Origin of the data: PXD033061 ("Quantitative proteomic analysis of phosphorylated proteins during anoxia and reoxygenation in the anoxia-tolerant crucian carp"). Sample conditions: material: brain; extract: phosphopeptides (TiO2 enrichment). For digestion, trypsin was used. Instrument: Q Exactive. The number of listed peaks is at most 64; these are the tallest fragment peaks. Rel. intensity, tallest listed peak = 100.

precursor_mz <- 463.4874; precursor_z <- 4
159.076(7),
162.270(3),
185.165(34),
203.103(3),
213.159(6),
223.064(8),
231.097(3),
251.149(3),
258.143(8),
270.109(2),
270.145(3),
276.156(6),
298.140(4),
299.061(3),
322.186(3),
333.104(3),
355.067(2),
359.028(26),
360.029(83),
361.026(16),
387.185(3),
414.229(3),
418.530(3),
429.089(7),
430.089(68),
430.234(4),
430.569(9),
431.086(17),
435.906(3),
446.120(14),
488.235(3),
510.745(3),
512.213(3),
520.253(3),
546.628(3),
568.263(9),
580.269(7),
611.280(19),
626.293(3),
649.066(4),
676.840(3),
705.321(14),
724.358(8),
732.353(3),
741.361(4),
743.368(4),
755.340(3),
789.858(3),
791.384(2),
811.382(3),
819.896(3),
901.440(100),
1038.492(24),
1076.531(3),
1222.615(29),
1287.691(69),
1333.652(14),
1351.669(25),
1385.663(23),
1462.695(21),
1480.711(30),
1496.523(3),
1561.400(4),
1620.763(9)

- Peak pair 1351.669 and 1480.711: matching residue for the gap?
  Observed 129.042, residue mass 129.043, matched to glutamate (E).

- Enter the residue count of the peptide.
  16 amino acid residues.

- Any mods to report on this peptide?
  None.

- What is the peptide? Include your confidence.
  VLGTEEALHPVHYEEK [99%]

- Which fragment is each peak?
  159.08 GT internal, 185.17 a2, 203.10 y3^2, 213.16 b2, 231.10 TE internal, 251.15 LH internal, 258.14 y2-18, 276.16 y2, 322.19 ALH internal, 387.19 y3-18, 510.75 y8-18^2, 568.26 y4, 626.29 PVHYE internal, 705.32 y5, 732.35 y12-17^2, 755.34 PVHYEE internal, 791.38 y13^2, 811.38 y14-17^2, 819.90 y14^2, 901.44 y7, 1038.49 y8, 1222.62 y10, 1333.65 y11-18, 1351.67 y11, 1462.70 y12-18, 1480.71 y12, 1620.76 y14-18

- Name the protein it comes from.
  Amine oxidase (mao, A0A6P6KQA0, Carassius auratus), residues 372 to 387.